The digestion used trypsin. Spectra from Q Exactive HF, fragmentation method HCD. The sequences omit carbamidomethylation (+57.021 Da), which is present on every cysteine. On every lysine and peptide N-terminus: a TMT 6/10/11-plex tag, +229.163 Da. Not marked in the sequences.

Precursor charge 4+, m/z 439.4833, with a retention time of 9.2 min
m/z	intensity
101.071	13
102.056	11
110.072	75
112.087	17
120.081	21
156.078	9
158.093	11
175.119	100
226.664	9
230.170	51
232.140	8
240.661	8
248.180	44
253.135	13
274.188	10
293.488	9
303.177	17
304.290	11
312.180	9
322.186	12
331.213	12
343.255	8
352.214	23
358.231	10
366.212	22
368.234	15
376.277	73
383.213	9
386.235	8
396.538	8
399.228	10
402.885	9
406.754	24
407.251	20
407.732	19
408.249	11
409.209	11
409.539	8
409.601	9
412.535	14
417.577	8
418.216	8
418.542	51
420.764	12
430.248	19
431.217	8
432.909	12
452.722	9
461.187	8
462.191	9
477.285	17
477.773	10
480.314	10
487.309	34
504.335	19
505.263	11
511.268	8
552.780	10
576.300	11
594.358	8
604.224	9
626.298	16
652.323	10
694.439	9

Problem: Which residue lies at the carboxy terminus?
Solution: K, that is, lysine.

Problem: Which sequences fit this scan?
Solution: IHNHM[Oxidation]PEM[Oxidation]QK
Assignment confidence: near certain
Not ruled out: n/a

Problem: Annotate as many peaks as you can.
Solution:
y1: 376.277
y2: 504.335
b1: 343.255
b2: 480.314
b2(2+): 240.661
b3: 594.358
b4(2+): 366.212
b5(3+): 293.488
b7(2+): 552.780
b8(2+): 626.298
y2-NH3: 487.309
b5-NH3(2+): 431.217
Q immonium: 101.071
E immonium: 102.056
H immonium: 110.072
cleaved tag: 230.170